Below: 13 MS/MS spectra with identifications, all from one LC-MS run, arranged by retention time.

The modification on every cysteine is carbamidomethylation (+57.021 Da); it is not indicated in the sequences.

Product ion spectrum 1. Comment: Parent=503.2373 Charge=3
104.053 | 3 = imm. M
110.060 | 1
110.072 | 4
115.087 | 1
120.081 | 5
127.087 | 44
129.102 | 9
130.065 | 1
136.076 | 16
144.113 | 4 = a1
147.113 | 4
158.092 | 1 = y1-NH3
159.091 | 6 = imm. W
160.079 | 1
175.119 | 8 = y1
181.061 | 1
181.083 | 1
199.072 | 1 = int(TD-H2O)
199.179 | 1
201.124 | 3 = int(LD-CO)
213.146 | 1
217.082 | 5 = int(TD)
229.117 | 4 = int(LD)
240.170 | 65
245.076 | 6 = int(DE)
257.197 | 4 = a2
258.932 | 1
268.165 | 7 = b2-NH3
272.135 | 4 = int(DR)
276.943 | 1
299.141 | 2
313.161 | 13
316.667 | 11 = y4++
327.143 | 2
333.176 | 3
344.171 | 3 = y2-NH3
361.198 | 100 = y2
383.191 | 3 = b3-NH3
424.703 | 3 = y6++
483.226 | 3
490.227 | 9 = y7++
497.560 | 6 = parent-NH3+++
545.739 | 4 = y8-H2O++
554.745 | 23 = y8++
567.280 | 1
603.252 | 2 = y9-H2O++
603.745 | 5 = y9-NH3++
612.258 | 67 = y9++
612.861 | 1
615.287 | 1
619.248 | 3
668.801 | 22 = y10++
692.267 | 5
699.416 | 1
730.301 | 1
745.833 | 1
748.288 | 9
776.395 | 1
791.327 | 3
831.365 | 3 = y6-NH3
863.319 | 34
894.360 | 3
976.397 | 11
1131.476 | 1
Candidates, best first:
1) (+43.01)-KLDEMTDRDWR (confidence 0.99)
Explained intensity: 55%
Neutral mass: 1506.690 Da

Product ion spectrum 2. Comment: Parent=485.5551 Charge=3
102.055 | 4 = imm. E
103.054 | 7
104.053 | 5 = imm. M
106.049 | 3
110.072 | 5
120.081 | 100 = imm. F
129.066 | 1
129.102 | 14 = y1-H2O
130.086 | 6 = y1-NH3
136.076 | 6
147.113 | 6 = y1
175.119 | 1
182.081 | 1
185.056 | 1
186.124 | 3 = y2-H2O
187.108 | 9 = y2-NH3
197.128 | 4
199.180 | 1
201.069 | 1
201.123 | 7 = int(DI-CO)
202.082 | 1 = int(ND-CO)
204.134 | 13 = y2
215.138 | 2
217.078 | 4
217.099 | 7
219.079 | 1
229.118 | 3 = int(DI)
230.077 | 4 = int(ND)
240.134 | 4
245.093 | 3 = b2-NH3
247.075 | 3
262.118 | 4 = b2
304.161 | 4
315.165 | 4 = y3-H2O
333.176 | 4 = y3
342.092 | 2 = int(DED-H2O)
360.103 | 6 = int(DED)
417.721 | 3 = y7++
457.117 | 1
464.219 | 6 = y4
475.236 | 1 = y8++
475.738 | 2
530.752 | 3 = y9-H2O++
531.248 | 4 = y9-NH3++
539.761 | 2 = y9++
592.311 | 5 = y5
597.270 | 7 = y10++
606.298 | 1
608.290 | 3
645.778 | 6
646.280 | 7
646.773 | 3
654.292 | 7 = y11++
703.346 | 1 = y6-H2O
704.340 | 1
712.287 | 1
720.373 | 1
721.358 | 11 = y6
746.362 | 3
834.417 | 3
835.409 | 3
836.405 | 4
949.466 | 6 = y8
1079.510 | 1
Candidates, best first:
1) FNDEDIEKMEGK (confidence 0.99)
Explained intensity: 72%
Neutral mass: 1453.643 Da

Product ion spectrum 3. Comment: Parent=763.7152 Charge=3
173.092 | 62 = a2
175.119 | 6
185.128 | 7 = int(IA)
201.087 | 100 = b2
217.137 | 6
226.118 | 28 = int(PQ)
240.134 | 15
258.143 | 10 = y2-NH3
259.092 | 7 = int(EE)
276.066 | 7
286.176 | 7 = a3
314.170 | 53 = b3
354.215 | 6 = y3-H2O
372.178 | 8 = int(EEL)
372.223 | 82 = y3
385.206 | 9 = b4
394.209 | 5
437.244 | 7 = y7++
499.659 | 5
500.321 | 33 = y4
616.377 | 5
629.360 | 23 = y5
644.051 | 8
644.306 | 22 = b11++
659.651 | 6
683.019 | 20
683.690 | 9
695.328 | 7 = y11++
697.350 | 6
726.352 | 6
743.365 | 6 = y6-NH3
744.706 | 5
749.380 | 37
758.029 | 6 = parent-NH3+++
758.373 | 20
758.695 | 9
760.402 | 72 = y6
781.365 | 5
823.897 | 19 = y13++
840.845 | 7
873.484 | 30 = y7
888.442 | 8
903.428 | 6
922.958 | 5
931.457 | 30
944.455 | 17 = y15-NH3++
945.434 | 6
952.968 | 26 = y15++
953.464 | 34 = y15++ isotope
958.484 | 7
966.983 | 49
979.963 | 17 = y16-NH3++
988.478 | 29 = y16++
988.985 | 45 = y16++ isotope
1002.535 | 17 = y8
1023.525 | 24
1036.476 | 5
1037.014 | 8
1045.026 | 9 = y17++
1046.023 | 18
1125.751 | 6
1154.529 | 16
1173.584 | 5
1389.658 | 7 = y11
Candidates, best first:
1) AEIASK(+43.01)EKEEEELMEKPQK (confidence 0.90)
Explained intensity: 68%
Neutral mass: 2288.124 Da

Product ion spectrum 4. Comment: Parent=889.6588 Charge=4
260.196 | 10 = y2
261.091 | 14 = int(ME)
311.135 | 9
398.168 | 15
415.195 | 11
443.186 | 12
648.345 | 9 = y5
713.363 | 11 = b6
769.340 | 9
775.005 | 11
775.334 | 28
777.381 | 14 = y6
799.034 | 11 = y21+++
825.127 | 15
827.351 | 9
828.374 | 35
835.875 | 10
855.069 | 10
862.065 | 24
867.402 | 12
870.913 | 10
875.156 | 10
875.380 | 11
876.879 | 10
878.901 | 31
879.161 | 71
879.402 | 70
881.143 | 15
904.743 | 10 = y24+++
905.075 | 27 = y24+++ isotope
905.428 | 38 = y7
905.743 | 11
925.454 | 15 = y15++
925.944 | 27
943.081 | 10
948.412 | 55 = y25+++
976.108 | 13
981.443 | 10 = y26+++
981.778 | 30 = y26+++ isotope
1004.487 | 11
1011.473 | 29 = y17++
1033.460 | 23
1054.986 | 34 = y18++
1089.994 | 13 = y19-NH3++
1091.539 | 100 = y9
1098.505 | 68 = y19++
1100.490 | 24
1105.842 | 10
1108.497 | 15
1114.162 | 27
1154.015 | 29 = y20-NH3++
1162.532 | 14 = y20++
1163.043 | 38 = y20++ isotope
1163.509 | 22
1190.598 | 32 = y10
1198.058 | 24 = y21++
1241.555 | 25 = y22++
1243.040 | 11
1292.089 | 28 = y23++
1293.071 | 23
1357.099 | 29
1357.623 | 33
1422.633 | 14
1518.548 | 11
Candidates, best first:
1) (+43.01)-AQQDKVMETSAQSSGDHQEQHVSVQEMQELK (confidence 0.85)
2) AQQDK(+43.01)VMETSAQSSGDHQEQHVSVQEMQELK (confidence 0.10)
Explained intensity: 48%
Neutral mass: 3554.606 Da

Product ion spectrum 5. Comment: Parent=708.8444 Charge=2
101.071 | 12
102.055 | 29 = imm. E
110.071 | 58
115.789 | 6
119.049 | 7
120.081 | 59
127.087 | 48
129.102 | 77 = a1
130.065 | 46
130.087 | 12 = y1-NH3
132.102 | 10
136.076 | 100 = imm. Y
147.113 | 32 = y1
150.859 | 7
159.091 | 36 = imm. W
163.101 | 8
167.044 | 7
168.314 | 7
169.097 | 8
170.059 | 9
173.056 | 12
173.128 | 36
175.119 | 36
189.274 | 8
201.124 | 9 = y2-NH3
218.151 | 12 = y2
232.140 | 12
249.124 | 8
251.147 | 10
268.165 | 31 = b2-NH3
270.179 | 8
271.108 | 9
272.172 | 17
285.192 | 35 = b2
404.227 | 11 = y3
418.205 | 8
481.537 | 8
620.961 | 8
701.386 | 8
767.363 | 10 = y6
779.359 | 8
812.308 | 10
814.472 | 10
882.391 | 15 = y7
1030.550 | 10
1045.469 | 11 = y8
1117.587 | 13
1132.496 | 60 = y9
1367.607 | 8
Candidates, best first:
1) (+43.01)-IKSYDYEAWAK (confidence 0.99)
Explained intensity: 47%
Neutral mass: 1415.674 Da

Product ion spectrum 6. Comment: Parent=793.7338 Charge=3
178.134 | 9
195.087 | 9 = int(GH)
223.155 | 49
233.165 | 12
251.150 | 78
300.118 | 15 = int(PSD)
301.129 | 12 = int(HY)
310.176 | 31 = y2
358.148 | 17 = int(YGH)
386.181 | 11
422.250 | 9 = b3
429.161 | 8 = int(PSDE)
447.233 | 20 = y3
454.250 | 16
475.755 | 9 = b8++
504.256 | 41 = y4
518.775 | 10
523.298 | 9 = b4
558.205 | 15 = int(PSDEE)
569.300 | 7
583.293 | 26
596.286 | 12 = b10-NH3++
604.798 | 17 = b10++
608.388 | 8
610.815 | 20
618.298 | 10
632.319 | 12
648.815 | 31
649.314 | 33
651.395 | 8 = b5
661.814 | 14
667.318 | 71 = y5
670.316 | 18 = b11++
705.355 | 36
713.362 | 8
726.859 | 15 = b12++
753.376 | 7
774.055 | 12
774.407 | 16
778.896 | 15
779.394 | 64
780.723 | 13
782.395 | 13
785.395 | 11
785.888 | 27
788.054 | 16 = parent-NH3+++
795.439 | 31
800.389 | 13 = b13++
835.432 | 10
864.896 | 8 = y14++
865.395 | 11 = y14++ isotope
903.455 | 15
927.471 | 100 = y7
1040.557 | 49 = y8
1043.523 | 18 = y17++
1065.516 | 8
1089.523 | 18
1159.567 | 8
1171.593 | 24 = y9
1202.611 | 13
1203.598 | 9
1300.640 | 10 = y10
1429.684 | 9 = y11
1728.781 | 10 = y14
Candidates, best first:
1) (+43.01)-HLKTKPSDEEMLFIYGHYK (confidence 0.98)
Explained intensity: 47%
Neutral mass: 2378.180 Da
Further peaks fit a co-eluting peptide: QAWLWEEDKNLR/2 at m/z 794.40, with 386.18 b3, 774.41 y6, 903.46 y7, 1089.52 y8, 1202.61 y9

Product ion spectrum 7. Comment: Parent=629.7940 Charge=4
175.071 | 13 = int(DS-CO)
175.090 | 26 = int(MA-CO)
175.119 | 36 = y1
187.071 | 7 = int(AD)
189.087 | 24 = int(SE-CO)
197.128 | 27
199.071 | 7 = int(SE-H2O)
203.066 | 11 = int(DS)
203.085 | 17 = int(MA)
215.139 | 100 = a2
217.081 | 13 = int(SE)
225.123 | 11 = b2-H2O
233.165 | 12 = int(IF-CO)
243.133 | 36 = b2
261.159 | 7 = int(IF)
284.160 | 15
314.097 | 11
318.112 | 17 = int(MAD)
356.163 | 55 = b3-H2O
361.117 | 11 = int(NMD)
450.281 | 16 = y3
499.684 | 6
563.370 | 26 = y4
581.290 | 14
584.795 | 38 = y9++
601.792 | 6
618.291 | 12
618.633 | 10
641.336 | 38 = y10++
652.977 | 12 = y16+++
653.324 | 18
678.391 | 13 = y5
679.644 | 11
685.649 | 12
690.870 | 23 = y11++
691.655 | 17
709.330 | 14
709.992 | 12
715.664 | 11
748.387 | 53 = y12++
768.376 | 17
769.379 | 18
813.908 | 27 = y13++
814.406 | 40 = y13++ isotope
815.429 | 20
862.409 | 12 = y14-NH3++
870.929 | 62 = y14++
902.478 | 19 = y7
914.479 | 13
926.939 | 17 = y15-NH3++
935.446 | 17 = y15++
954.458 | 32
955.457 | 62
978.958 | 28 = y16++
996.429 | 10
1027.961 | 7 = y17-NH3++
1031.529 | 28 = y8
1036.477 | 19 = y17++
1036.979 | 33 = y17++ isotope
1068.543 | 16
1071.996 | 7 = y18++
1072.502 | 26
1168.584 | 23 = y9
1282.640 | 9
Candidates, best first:
1) ELMADSENMDVLHESHDIFKR (confidence 0.99)
Explained intensity: 70%
Neutral mass: 2515.147 Da

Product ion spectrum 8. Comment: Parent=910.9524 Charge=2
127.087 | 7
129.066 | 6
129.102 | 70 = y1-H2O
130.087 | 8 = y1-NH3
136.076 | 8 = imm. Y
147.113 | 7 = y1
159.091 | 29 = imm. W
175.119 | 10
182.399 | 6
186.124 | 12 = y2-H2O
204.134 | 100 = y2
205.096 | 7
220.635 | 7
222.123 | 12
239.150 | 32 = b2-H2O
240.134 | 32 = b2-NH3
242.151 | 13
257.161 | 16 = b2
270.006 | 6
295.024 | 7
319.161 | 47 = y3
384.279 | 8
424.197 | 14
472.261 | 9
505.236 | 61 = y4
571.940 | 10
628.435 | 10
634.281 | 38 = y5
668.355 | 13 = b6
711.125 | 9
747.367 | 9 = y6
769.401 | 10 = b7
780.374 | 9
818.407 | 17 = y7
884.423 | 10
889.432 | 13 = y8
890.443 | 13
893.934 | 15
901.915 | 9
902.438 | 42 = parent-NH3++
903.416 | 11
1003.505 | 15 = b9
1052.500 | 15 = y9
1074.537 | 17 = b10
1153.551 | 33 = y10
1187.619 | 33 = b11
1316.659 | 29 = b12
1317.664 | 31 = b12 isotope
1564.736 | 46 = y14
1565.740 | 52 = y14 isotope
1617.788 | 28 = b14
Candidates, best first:
1) KQGPWATYAAIEWDGK (confidence 0.99)
Explained intensity: 81%
Neutral mass: 1819.890 Da

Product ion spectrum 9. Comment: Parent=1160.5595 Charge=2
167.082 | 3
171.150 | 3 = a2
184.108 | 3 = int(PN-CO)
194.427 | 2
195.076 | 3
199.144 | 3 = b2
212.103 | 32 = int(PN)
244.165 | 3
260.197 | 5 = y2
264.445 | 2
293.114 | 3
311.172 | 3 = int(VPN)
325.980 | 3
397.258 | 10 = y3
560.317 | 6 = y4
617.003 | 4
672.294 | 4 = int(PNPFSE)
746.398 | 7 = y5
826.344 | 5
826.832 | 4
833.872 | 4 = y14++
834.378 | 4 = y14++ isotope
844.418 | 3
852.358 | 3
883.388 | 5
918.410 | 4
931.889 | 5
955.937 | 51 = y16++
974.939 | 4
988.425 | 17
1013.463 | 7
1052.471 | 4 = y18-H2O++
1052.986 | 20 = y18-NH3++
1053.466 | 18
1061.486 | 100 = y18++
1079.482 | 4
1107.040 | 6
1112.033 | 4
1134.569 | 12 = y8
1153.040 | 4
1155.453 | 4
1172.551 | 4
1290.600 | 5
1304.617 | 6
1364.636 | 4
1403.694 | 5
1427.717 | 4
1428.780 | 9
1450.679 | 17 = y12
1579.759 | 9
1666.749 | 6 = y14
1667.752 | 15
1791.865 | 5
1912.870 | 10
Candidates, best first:
1) VVPNPFSESGGDMKEWYHIK (confidence 0.90)
Explained intensity: 60%
Neutral mass: 2319.104 Da

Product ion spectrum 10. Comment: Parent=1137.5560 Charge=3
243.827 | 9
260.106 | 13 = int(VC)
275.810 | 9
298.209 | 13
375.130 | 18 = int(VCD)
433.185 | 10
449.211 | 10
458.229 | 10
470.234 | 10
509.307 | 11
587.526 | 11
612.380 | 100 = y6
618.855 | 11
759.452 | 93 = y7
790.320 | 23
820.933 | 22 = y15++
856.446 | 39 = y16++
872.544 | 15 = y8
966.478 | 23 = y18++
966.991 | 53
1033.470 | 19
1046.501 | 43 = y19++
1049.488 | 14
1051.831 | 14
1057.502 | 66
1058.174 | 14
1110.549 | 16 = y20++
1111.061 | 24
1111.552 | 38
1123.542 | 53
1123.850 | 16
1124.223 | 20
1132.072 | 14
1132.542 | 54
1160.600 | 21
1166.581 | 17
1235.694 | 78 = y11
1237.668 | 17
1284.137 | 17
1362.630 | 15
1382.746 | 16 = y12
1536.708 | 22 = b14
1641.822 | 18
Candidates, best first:
1) (+43.01)-VVVCDNGTGFVKCGYAGSNFPEHIFPALVGR (confidence 0.90)
Explained intensity: 44%
Neutral mass: 3409.646 Da

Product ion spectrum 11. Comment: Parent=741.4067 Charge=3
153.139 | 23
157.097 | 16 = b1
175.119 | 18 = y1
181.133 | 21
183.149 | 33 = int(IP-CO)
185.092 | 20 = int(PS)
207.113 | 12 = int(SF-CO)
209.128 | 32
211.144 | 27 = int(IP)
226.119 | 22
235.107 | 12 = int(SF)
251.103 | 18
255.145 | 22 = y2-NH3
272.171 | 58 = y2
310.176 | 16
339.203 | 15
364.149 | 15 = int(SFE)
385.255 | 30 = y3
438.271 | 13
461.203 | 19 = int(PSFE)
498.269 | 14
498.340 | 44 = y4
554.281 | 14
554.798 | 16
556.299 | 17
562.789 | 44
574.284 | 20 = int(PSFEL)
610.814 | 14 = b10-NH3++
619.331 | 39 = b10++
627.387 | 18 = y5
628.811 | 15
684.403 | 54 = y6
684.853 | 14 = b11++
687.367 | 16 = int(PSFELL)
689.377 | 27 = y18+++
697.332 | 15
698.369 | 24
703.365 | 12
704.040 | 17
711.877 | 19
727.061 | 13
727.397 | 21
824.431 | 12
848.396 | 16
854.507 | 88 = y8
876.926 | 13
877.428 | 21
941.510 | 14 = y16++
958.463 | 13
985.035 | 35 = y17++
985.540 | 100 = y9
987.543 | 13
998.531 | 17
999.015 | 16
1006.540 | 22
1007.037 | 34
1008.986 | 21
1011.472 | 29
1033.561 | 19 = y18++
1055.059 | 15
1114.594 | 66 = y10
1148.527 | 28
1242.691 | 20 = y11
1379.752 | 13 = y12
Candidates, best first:
1) (+43.01)-LPSFELLHKEMLGGEIIPR (confidence 0.99)
Explained intensity: 57%
Neutral mass: 2221.198 Da

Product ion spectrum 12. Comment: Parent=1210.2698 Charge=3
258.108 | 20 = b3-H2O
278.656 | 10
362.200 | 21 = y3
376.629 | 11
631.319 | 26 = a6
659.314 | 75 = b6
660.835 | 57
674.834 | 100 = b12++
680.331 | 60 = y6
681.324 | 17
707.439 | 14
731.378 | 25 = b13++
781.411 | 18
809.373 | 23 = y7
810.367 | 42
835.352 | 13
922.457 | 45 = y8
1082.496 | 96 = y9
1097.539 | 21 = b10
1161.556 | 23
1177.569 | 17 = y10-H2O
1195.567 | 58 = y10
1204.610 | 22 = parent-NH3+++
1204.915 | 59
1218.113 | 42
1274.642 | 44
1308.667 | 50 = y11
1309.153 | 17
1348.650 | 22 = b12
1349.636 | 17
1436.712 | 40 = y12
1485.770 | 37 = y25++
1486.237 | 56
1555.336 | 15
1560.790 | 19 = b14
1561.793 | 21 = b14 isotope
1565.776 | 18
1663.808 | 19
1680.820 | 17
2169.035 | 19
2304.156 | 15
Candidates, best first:
1) STSVFHPELVNHIVFENNQQLLCLEGNFSQK (confidence 0.90)
Explained intensity: 60%
Neutral mass: 3627.788 Da

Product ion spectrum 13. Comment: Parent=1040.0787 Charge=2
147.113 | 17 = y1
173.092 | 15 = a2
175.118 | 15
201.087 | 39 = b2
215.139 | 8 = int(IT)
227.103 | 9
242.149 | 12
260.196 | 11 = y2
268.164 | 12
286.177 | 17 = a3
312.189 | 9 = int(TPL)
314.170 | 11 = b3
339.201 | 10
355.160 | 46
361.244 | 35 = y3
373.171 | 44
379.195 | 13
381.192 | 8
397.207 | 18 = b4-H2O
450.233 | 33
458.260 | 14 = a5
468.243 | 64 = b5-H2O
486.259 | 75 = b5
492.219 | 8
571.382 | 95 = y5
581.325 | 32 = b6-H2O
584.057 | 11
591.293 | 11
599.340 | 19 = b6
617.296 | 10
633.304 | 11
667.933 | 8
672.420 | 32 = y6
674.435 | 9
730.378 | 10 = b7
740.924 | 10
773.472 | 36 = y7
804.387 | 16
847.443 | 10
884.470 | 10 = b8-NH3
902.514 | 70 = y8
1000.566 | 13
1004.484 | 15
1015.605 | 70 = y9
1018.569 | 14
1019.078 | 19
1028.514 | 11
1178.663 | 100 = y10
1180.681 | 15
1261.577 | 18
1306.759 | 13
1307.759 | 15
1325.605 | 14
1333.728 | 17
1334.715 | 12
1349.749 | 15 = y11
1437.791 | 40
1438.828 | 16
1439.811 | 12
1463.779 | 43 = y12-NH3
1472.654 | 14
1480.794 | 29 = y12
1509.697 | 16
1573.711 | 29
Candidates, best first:
1) EAITAIMK(+43.01)YIETTPLTIK (confidence 0.99)
Explained intensity: 60%
Neutral mass: 2078.143 Da

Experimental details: The sample comes from Homo sapiens. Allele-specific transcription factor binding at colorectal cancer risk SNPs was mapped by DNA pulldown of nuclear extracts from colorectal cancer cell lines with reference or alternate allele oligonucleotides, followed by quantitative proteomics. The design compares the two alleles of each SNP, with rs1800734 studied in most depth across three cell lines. Sample conditions: strain: LoVo. The proteins underwent trypsin digestion. Fragment ions were generated by HCD.